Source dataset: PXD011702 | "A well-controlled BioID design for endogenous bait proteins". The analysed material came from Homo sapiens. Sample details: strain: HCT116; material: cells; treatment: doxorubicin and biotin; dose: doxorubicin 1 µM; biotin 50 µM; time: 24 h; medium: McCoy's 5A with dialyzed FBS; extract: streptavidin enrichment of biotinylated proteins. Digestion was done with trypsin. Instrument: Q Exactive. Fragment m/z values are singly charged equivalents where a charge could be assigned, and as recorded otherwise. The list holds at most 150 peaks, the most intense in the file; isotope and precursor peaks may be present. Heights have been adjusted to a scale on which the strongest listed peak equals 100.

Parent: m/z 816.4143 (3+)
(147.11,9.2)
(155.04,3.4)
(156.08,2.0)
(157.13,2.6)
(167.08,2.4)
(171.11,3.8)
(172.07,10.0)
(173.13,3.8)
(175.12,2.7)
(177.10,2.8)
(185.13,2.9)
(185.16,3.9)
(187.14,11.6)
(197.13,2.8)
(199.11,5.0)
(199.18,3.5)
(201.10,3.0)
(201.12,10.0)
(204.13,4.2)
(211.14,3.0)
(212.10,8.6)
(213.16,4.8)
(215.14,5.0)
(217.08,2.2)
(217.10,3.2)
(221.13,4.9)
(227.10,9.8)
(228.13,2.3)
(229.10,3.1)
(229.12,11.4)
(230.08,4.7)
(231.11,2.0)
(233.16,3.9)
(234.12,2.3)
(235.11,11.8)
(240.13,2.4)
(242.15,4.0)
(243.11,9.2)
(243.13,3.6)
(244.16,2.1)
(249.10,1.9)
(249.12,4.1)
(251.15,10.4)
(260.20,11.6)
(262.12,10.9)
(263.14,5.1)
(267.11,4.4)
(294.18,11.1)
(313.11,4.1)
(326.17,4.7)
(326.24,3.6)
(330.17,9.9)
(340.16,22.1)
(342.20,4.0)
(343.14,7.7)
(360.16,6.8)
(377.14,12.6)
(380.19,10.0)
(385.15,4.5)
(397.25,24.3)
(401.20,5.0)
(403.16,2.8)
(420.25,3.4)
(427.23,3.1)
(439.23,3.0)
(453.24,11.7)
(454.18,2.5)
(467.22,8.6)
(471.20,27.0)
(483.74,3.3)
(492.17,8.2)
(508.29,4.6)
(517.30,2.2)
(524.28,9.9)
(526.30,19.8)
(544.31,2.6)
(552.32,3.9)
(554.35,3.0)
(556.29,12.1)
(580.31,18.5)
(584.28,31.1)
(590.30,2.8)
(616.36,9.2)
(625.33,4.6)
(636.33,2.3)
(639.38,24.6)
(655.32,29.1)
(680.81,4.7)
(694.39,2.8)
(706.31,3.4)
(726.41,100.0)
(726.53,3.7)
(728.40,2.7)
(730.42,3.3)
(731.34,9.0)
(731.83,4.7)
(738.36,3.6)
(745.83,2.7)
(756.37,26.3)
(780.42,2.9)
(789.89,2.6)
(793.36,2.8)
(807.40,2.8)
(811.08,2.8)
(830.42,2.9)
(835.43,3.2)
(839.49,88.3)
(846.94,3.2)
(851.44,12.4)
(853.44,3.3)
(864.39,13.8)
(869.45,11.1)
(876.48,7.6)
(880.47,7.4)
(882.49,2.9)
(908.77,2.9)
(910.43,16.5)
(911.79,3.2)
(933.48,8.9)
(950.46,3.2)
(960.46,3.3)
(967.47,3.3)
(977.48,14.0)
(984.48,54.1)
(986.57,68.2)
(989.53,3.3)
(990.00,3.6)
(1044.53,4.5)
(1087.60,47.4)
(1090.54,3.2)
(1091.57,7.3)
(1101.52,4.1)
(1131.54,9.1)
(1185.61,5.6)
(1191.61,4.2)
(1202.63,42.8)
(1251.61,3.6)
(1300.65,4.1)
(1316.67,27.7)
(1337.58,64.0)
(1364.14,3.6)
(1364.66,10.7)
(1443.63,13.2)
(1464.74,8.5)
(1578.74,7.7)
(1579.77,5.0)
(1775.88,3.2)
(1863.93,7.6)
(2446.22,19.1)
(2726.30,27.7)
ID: MPNQIATLDFNDTFLSIEHLK (95%)
Modified residues: none; Formula: C110H171N27O34S; Calculated mass: 2446.2202 Da; Precursor error: +0.3 ppm; Cleavages seen: 19 of 20; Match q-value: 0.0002; Species: Homo sapiens; Precursor neutral mass: 2446.221 Da; Order not shown by the fragments: M1-P2
Interpreted peaks: y1+ at 147.11, int(IA-CO) at 157.13, int(LS-CO) at 173.13, int(IA) at 185.13, int(TL-CO) at 187.14, int(TL-H2O) at 197.13, a2+ at 201.10, int(LS) at 201.12, int(PN) at 212.10, int(TL) at 215.14, int(DT) at 217.08, int(TF-CO) at 221.13, b2+ at 229.10, int(LD) at 229.12, int(ND) at 230.08, int(TF-H2O) at 231.11, int(FN-CO) at 234.12, int(QI) at 242.15, int(NQ) at 243.11, int(IE) at 243.13, int(EH-H2O) at 249.10, int(TF) at 249.12, int(HL) at 251.15, y2+ at 260.20, int(FN) at 262.12, int(EH) at 267.11, int(TLD) at 330.17, int(PNQ) at 340.16, b3+ at 343.14, int(DFN) at 377.14, int(IEH) at 380.19, y3+ at 397.25, int(ATLD) at 401.20, y7++ at 420.25, int(NQIA) at 427.23, int(PNQI) at 453.24, b4-NH3+ at 454.18, int(SIEH) at 467.22, b4+ at 471.20, int(DFND) at 492.17, y4-H2O+ at 508.29, int(PNQIA) at 524.28, y4+ at 526.30, y9++ at 544.31, a5+ at 556.29, b5+ at 584.28, int(PNQIAT) at 625.33, y5+ at 639.38, b6+ at 655.32, y6+ at 726.41, b7-H2O+ at 738.36, b7+ at 756.37, y13++ at 789.89, y7+ at 839.49, b8-H2O+ at 851.44, b8+ at 869.45, b9+ at 984.48, y8+ at 986.57, y18-NH3++ at 1044.53, y9+ at 1087.60, b10+ at 1131.54, y10-NH3+ at 1185.61, y10+ at 1202.63, y11+ at 1316.67, b13-H2O+ at 1443.63, y15-NH3+ at 1775.88, y16+ at 1863.93